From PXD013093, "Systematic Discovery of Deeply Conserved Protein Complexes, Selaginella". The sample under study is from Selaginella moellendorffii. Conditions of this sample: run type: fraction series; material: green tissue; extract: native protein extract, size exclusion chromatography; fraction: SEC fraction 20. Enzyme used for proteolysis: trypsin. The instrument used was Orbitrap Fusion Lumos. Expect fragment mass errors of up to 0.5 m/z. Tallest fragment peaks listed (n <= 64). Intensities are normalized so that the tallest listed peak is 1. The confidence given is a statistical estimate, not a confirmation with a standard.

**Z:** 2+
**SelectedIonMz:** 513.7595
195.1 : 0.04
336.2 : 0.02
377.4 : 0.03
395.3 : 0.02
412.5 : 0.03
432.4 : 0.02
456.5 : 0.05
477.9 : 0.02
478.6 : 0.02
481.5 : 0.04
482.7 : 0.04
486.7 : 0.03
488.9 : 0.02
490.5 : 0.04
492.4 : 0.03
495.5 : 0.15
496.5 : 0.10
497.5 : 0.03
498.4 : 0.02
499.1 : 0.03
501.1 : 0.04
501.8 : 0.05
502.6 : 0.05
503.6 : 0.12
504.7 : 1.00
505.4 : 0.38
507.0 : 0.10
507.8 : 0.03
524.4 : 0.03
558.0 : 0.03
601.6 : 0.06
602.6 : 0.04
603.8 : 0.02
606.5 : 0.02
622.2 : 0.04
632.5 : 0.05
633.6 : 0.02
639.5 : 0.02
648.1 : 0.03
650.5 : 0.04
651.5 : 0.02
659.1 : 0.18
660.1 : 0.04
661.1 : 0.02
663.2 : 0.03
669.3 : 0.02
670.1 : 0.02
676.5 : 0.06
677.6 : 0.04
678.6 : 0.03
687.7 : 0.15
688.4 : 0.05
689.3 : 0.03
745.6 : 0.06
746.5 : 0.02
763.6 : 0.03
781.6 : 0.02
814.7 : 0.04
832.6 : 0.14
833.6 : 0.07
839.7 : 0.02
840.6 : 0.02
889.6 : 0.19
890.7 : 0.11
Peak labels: 432.4 (y3 +WAR) | 632.5 (y5 +EA) | 745.6 (y6 +L) | 832.6 (y7 +S) | 889.6 (y8 +G) | 395.3 (b4) | 524.4 (b5 +E) | 781.6 (b7 +AW) | 814.7 (y7-18) | 377.4 (b4-18) | 763.6 (b7-18) | 504.7 (precursor-18^2) | 633.6 (y5+i) | 746.5 (y6+i) | 833.6 (y7+i) | 890.7 (y8+i)
Call: HGSLEAWAR
ID confidence: 99%
Modifications: none; Monoisotopic mass: 1025.5043 Da; Mass error: +0.2 ppm; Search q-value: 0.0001; Observed mass: 1025.504 Da; Order taken from the database: A8-R9